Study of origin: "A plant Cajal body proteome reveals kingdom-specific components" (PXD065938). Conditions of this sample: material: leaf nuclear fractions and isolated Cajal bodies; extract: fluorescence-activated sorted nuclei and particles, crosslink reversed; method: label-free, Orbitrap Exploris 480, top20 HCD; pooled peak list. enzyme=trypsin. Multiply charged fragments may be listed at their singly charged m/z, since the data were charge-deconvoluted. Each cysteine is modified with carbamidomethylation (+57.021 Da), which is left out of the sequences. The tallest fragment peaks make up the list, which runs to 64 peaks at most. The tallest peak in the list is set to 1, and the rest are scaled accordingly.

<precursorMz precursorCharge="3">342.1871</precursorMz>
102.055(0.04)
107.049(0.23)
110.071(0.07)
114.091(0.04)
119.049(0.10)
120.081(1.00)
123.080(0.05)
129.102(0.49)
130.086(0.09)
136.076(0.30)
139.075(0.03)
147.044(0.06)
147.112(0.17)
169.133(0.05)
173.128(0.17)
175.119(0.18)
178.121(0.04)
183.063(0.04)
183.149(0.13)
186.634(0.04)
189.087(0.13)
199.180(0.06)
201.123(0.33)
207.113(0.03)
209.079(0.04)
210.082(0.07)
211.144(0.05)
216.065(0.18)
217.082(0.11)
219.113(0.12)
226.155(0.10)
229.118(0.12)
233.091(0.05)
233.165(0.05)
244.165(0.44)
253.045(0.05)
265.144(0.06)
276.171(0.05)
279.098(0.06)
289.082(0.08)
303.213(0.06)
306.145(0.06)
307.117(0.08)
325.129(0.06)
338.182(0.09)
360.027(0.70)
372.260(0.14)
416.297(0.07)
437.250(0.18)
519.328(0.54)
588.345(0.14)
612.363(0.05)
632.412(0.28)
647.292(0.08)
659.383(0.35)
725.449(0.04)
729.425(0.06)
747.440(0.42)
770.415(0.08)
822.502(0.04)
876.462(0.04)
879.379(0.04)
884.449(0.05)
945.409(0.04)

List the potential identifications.
- NYDLFKPK	0.99

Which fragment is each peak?
Imm-F: 120.08
y1-18: 129.10
y1-17: 130.09
Imm-Y: 136.08
y1: 147.11
y3-17(2+): 178.12
y3(2+): 186.63
y2-18: 226.16
y2: 244.17
y3: 372.26
y4: 519.33
y5: 632.41
y6-18: 729.43
y6: 747.44

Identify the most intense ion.
You are looking at Imm-F at m/z 120.081, which corresponds to the immonium ion of phenylalanine.

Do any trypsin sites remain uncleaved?
Zero.

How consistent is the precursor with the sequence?
The calculated value is m/z 342.1869, and the resulting error is +0.5 ppm.